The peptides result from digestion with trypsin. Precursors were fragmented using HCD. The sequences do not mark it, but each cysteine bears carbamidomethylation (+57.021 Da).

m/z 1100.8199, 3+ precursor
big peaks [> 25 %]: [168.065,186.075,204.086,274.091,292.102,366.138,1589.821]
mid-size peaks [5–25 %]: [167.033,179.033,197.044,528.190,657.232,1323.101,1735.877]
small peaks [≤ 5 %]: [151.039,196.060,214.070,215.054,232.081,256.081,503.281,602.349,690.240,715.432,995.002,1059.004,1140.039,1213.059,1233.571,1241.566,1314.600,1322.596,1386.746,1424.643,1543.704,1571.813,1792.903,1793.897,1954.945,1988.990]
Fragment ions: [(168.065, "ox HexNAc-2H2O"), (186.075, "ox HexNAc-H2O"), (204.086, "ox HexNAc"), (274.091, "ox NeuAc-H2O"), (292.102, "ox NeuAc"), (366.138, "ox HexHexNAc"), (503.281, "y4"), (528.190, "ox Hex2HexNAc"), (602.349, "y5"), (657.232, "ox HexHexNAcNeuAc"), (715.432, "y6"), (1059.004, "Y4 2+"), (1140.039, "Y5 2+"), (1386.746, "Y0"), (1589.821, "Y1"), (1792.903, "Y2"), (1793.897, "Y2 M+1"), (1954.945, "Y3")]
Proposed sequence: EVNDTLLVNELK, glycosylated (about 1914 Da of glycan, composition uncertain), 90%